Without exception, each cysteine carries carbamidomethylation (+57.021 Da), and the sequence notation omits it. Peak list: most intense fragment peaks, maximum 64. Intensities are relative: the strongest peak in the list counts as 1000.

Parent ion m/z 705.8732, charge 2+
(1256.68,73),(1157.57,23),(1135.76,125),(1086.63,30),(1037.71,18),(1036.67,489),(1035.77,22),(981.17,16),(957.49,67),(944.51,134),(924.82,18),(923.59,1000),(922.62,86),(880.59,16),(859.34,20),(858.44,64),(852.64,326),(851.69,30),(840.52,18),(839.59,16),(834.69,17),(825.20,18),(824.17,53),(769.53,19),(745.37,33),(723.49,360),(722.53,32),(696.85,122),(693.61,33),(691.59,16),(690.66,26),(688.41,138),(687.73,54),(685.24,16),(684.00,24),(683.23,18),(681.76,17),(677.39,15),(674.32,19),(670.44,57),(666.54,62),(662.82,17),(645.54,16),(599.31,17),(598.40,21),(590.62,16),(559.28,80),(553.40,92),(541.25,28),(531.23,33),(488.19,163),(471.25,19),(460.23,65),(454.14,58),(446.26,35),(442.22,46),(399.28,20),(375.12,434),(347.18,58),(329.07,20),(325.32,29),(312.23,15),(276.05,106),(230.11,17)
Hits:
1) CDVIAEGIVEAVK[+8.0142]	firm
Chemical formula: C54[13C]6H103N13[15N]2O21S | Calculated mass: 1409.7316 Da | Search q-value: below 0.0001 | Source protein: Succinate--CoA ligase [ADP-forming] subunit beta (sucC, A6QGE5) | Residues: 325-337 | Order taken from the database: C1-D2
Peak identities: b2 = 276.05, y3 = 325.32, a3 = 347.18, b3 = 375.12, a4 = 460.23, b4 = 488.19, a5 = 531.23, b5-18 = 541.25, y5 = 553.40, b5 = 559.28, y6 = 666.54, b6-18 = 670.44, b6 = 688.41, parent-18^2 = 696.85, y7 = 723.49, b7 = 745.37, y8 = 852.64, b8 = 858.44, b8 iso1 = 859.34, y9 = 923.59, b9 = 957.49, y10 = 1036.67, y10 iso1 = 1037.71, b10 = 1086.63, y11 = 1135.76, b11 = 1157.57, b12 = 1256.68

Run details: The biological material was derived from Staphylococcus aureus subsp. aureus str. Newman. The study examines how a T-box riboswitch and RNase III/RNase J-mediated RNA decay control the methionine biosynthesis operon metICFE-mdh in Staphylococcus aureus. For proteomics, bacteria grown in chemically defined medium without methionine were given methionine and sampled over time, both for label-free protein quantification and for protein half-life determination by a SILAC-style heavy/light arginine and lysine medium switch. The protein sample was treated with trypsin for digestion. Method used for fragmentation: CID. Fragment masses are of low resolution, good to about 0.5 m/z.